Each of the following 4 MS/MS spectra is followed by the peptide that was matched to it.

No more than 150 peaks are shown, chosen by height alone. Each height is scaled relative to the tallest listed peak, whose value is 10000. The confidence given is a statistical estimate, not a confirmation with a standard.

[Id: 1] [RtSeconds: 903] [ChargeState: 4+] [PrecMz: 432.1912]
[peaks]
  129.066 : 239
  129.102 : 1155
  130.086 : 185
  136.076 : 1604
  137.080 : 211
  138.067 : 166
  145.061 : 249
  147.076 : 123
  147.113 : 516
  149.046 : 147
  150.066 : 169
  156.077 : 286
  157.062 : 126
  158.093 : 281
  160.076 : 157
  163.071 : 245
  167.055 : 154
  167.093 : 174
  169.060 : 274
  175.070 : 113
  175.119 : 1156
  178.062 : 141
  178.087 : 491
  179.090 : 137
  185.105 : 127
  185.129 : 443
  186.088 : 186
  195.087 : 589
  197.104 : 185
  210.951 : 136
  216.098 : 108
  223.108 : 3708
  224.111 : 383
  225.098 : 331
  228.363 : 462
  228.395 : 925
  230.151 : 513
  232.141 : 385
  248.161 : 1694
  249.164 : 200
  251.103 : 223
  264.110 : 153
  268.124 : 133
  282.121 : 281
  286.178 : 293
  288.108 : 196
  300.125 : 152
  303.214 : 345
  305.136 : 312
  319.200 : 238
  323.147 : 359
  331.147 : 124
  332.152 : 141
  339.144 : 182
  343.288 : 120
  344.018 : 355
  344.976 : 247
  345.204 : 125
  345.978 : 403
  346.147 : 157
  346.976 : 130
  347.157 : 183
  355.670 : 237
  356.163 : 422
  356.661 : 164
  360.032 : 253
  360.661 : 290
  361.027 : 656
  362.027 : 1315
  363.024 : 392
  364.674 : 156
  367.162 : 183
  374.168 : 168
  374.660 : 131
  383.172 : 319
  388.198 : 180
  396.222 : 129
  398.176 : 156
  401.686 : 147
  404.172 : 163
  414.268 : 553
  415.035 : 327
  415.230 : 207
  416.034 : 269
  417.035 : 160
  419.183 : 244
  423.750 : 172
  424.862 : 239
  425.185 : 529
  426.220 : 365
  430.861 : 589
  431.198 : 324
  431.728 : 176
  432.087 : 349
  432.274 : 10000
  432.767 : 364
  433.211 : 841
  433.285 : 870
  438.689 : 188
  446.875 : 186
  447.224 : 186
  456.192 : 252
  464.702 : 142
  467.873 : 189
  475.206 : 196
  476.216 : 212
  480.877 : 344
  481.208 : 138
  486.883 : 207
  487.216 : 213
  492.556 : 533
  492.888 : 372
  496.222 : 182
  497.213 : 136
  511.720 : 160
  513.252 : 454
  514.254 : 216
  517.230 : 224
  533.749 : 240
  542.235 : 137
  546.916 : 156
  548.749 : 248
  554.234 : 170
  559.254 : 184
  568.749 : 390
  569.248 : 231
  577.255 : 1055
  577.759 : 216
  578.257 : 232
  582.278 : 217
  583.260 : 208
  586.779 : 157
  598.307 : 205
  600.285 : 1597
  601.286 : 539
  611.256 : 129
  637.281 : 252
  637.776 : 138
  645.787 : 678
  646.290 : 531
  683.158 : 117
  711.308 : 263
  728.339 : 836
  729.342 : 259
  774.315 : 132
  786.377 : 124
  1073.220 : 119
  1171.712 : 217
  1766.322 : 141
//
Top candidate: SYGQHGSGSHQSSGHGR
Estimated confidence: 99%
Mods: none | Backbone bonds with an ion: 13 of 16 | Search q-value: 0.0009 | Precursor neutral mass: 1724.736 Da
Peaks accounted for: 223.108 = a2 | 136.076 = immonium Y | 600.285 = y6 | 175.119 = y1 | 577.255 = y12²⁺ | 728.339 = y7 | 645.787 = y13²⁺ | 601.286 = y6 iso1 | 492.556 = y15³⁺ | 646.290 = y13²⁺ iso1 | 513.252 = y5 | 356.163 = y7-NH3²⁺ | 568.749 = y12-NH3²⁺ | 232.141 = y2 | 224.111 = a2 iso1 | 492.888 = y15³⁺ iso1 | 426.220 = y4 | 323.147 = internal-GQH | 158.093 = y1-NH3 | 282.121 = internal-HGS | 711.308 = y7-NH3 | 729.342 = y7 iso1 | 637.281 = y13-NH3²⁺ | 548.749 = y11²⁺ | 355.670 = y7-H2O²⁺ | 578.257 = y12²⁺ iso2 | 569.248 = y12-NH3²⁺ iso1 | 251.103 = b2 | 582.278 = y6-H2O | 577.759 = y12²⁺ iso1 | 514.254 = y5 iso1 | 137.080 = immonium Y iso1 | 583.260 = y6-NH3 | 339.144 = internal-HGSG | 496.222 = y5-NH3 | 546.916 = y16³⁺ | 364.674 = y7²⁺ | 264.110 = internal-HGS-H2O | 774.315 = b8 | 185.105 = y3²⁺

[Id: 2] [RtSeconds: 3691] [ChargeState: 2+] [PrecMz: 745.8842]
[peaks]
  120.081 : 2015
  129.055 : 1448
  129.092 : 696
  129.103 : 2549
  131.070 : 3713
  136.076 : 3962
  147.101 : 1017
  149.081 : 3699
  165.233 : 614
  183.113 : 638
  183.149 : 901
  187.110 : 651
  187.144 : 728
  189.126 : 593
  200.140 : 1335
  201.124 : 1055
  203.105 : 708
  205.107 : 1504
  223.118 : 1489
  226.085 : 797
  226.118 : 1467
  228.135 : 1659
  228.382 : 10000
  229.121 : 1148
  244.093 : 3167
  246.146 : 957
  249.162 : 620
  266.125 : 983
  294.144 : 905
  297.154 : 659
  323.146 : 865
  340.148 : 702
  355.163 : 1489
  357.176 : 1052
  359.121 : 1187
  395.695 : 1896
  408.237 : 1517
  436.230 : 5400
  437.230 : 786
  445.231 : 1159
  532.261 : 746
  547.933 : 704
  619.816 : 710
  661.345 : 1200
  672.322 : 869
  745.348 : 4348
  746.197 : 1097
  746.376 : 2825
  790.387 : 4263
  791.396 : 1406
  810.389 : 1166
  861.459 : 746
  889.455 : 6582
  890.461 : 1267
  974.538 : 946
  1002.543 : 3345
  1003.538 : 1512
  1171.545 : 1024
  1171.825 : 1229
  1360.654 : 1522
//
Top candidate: HQGLPQEVLNENL
Estimated confidence: 99%
Mods: none | Backbone bonds with an ion: 8 of 12 | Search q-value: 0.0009 | Precursor neutral mass: 1489.754 Da
Peaks accounted for: 889.455 = b8 | 436.230 = b4 | 790.387 = b7 | 1002.543 = b9 | 395.695 = b7²⁺ | 228.135 = y2-H2O | 408.237 = a4 | 1003.538 = b9 iso1 | 355.163 = internal-PQE | 791.396 = b7 iso1 | 890.461 = b8 iso1 | 661.345 = b6 | 445.231 = b8²⁺ | 229.121 = y2-NH3 | 357.176 = y3-H2O | 266.125 = b2 | 246.146 = y2 | 974.538 = a9 | 323.146 = b3 | 437.230 = b4 iso1 | 861.459 = a8

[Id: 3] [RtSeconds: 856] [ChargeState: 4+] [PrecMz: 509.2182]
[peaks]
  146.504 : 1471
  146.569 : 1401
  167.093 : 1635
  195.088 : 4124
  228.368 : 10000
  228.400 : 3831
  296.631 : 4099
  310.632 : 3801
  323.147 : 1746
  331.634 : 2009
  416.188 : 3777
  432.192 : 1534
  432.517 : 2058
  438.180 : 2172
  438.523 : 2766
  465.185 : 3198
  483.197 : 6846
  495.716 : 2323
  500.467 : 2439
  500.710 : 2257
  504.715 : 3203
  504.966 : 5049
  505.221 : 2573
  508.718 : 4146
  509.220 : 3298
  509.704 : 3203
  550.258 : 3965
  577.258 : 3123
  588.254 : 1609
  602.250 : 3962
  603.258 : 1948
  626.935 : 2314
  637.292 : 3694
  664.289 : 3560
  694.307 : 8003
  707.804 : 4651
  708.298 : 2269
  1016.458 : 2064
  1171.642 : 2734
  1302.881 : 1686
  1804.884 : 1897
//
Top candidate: HGSGSGHSSSHGQHGSGSGRSS
Estimated confidence: 90%
Mods: none | Backbone bonds with an ion: 10 of 21 | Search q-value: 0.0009 | Precursor neutral mass: 2032.844 Da
Peaks accounted for: 694.307 = y8 | 483.197 = b6 | 504.966 = p-NH3⁴⁺ | 707.804 = y15²⁺ | 195.088 = b2 | 550.258 = y6 | 602.250 = b13²⁺ | 310.632 = b7²⁺ | 416.188 = y9²⁺ | 637.292 = y7 | 664.289 = y14²⁺ | 509.220 = p⁴⁺ | 504.715 = p-H2O⁴⁺ | 465.185 = b6-H2O | 577.258 = y12²⁺ | 505.221 = p-NH3⁴⁺ iso1 | 500.710 = b11-H2O²⁺ | 1016.458 = y11 | 323.147 = internal-HGQ | 167.093 = a2

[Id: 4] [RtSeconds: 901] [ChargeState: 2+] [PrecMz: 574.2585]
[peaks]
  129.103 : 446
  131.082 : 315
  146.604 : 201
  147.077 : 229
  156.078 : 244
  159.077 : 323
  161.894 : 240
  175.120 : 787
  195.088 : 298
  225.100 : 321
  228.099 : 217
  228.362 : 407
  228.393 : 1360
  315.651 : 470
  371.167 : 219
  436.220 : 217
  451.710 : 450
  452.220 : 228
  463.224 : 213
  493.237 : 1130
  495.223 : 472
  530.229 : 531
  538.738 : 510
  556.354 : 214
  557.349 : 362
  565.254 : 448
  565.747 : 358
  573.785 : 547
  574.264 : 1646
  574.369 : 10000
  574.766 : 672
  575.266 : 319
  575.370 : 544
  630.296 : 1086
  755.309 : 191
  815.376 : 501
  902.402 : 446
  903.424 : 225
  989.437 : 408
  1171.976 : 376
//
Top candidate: ASSSGQHGSSSR
Estimated confidence: 99%
Mods: none | Backbone bonds with an ion: 8 of 11 | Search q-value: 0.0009 | Precursor neutral mass: 1146.502 Da
Peaks accounted for: 493.237 = y5 | 630.296 = y6 | 175.120 = y1 | 530.229 = y11-NH3²⁺ | 538.738 = y11²⁺ | 815.376 = y8 | 495.223 = y10²⁺ | 315.651 = y6²⁺ | 451.710 = y9²⁺ | 565.254 = p-H2O²⁺ | 902.402 = y9 | 989.437 = y10 | 565.747 = p-NH3²⁺ | 159.077 = b2 | 131.082 = a2 | 195.088 = internal-HG | 371.167 = y7-NH3²⁺ | 228.099 = b3-H2O | 436.220 = y4

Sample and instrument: Species listed for the study: Homo sapiens and Mus musculus. Digestion was done with trypsin. MS instrument: Orbitrap Exploris 480 | fragmentation: HCD.